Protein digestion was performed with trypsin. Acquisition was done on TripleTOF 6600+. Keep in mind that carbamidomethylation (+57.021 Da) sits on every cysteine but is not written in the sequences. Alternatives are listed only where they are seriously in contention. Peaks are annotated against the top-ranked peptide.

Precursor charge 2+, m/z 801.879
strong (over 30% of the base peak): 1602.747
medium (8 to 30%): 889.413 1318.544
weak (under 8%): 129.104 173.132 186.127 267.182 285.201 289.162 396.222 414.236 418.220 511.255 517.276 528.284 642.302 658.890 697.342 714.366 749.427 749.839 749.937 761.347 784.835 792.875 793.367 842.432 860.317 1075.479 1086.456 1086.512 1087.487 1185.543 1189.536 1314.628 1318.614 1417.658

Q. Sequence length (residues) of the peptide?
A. The peptide is 13 residues long.

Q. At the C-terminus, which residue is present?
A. Arginine, symbol R.

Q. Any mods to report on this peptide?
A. The answer is no.

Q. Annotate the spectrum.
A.
y10 1318.544
y7 889.413
y4 517.276
y8 1075.479
y9 1189.536
precursor-NH3^2+ 793.367
b2 186.127
y2 289.162
b6-NH3 697.342
y11 1417.658
precursor-H2O^2+ 792.875
b10 1185.543
b4-H2O 396.222
b4 414.236
b11 1314.628
y6 761.347
b3-H2O 267.182
b5-NH3 511.255
b5 528.284
b6 714.366
b7 842.432
b9 1086.512

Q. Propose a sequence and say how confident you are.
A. GKVENWQEDVENR
Estimated probability: 0.99
Alternative assignments: n/a

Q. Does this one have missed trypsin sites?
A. Missed sites: 1, after K2.

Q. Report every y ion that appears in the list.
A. y2, y4, y6, y7, y8, y9, y10 and y11.

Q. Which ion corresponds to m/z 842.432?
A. Ion b7 is the peak at m/z 842.432: the first 7 residues (GKVENWQ), charge 1+.